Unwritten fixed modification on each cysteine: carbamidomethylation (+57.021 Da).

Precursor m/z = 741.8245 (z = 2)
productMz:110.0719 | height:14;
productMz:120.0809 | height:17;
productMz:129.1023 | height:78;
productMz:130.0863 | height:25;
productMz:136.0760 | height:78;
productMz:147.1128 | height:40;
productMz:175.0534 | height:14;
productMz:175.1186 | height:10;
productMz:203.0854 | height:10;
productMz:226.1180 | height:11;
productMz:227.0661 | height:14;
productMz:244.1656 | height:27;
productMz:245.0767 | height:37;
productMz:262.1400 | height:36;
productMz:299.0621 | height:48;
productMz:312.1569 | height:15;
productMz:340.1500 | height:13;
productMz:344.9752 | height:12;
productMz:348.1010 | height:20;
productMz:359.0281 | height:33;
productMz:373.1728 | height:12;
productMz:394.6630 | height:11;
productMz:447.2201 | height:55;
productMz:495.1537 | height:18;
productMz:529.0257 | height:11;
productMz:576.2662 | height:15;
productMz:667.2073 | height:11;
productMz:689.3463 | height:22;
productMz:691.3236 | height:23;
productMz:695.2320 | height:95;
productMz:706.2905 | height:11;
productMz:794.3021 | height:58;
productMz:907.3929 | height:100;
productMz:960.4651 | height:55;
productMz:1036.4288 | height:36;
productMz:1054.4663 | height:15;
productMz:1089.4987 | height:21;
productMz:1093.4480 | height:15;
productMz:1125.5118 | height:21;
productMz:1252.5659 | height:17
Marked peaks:
- y1-H2O+, 129.1023
- y1-NH3+, 130.0863
- Y immonium, 136.0760
- y1+, 147.1128
- a2+, 203.0854
- y2+, 262.1400
- y3-NH3+, 373.1728
- y4+, 447.2201
- y5+, 576.2662
- y6+, 689.3463
- b6+, 695.2320
- b7+, 794.3021
- b8+, 907.3929
- y9+, 960.4651
- b9+, 1036.4288
- y10+, 1089.4987
- b10+, 1093.4480
- y11+, 1252.5659
Plausible peptides:
  M[Oxidation]T[Dehydrated]YEGDVLEGQDK (0.90)
Calculated mass: 1481.6344 Da; Mass error: +0.0 ppm; Intensity explained: 65%; Bond coverage: 10 of 12; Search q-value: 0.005; Protein: Nuclear transport factor 2 (Q15ES0); Protein positions: 43-55; Order not fixed by the main ion series: M1-T2, G5-D6

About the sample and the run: Sample source (organism): Schistosoma mansoni. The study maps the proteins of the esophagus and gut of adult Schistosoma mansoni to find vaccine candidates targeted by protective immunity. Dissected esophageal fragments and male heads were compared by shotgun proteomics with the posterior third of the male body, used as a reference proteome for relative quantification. Sample conditions: material: esophageal fragment; time: adult, 45 days after mouse infection. The peptides come from proteins digested with trypsin.